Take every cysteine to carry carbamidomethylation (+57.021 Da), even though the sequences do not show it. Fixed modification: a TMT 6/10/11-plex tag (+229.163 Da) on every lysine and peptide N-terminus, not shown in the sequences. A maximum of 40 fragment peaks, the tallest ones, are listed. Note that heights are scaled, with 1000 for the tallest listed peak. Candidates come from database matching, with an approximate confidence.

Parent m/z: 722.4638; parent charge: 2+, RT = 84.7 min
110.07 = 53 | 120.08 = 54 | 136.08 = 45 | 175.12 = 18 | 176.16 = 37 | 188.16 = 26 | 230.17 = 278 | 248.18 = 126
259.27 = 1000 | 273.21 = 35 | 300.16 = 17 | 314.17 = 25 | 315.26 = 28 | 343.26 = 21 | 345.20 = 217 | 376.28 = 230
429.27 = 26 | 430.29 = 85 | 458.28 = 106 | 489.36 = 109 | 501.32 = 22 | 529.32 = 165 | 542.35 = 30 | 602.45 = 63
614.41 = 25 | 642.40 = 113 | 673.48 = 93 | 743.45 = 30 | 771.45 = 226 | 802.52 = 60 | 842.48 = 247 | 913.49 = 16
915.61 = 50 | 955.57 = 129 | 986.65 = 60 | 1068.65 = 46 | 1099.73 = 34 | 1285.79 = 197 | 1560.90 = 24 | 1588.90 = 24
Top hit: DIALEALIK
Estimated confidence: 99%
Not ruled out: n/a
Modifications: only the fixed ones | Chemical formula: C61[13C]8H120N12[15N]2O18 | Theoretical neutral mass: 1442.9114 Da | Intensity explained: 58% | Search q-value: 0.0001 | Taxon: Bacillus subtilis | Precursor neutral mass: 1442.913 Da | Residues the ladder does not order: none
Fragment assignments:
110.07 = 53 = unassigned | 120.08 = 54 = unassigned | 136.08 = 45 = unassigned | 175.12 = 18 = unassigned | 176.16 = 37 = unassigned | 188.16 = 26 = unassigned | 230.17 = 278 = tag ion | 248.18 = 126 = unassigned
259.27 = 1000 = unassigned | 273.21 = 35 = unassigned | 300.16 = 17 = unassigned | 314.17 = 25 = ALE internal | 315.26 = 28 = unassigned | 343.26 = 21 = unassigned | 345.20 = 217 = b1 | 376.28 = 230 = y1
429.27 = 26 = unassigned | 430.29 = 85 = a2 | 458.28 = 106 = b2 | 489.36 = 109 = y2 | 501.32 = 22 = a3 | 529.32 = 165 = b3 | 542.35 = 30 = unassigned | 602.45 = 63 = y3
614.41 = 25 = a4 | 642.40 = 113 = b4 | 673.48 = 93 = y4 | 743.45 = 30 = a5 | 771.45 = 226 = b5 | 802.52 = 60 = y5 | 842.48 = 247 = b6 | 913.49 = 16 = unassigned
915.61 = 50 = y6 | 955.57 = 129 = b7 | 986.65 = 60 = y7 | 1068.65 = 46 = b8 | 1099.73 = 34 = y8 | 1285.79 = 197 = unassigned | 1560.90 = 24 = unassigned | 1588.90 = 24 = unassigned

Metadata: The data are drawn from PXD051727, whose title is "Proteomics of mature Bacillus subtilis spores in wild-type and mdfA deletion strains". Taxon: Bacillus subtilis PY79. Enzyme: trypsin. Spectra from Orbitrap Fusion.